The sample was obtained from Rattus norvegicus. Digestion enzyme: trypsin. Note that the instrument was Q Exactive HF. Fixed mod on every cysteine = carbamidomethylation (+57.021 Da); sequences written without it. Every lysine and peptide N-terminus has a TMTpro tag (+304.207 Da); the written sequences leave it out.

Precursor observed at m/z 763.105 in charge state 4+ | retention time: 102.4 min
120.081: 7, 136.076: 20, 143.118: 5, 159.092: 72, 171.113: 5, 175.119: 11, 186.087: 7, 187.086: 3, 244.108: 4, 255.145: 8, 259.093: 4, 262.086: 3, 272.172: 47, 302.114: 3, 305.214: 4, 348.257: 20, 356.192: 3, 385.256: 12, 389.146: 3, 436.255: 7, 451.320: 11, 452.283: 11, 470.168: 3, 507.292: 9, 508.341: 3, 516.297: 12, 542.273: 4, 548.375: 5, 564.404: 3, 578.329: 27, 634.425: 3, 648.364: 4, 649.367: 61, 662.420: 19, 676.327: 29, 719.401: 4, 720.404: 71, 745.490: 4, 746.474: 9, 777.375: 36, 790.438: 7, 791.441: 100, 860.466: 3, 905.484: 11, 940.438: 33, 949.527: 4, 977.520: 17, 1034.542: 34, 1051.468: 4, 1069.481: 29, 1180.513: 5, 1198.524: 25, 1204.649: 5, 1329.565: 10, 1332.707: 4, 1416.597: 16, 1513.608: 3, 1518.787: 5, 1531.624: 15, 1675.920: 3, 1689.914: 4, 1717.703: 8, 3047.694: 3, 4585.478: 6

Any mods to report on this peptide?
Modifications to report: none.

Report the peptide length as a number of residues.
Length: 24 residues.

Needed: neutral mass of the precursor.
Neutral mass = 4 × (m/z − 1.00728) = 3048.391 Da.

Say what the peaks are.
175.119 → y1
272.172 → y2
385.256 → y3
516.297 → y4
676.327 → y5
777.375 → y6
940.438 → y7
1069.481 → y8
1198.524 → y9
1329.565 → y10
1416.597 → y11
1531.624 → y12
1717.703 → y13
436.255 → b1
507.292 → b2
578.329 → b3
649.367 → b4
720.404 → b5
791.441 → b6
977.520 → b7
1034.542 → b8
1204.649 → b10
1332.707 → b11
1518.787 → b12
255.145 → y2-NH3
1051.468 → y8-H2O
1180.513 → y9-H2O
1513.608 → y12-H2O
949.527 → a7
143.118 → internal GL-CO
171.113 → internal GL
186.087 → internal GQ
244.108 → internal WG
259.093 → internal EE
262.086 → internal TC
302.114 → internal WD
356.192 → internal GLGQ
389.146 → internal WDS
136.076 → imm(Y)
159.092 → imm(W)
305.214 → cleaved tag

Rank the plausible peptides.
MAAAAAWGLGQWDSMEEYTCMIPR (0.99)

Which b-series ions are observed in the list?
b1, b2, b3, b4, b5, b6, b7, b8, b10, b11 and b12.

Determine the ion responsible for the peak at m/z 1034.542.
The ion observed at m/z 1034.542 is b8. It represents the first 8 residues (MAAAAAWG), charge 1+.

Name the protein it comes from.
Serine/threonine-protein kinase mTOR (Mtor, P42346), residues 1515 to 1538.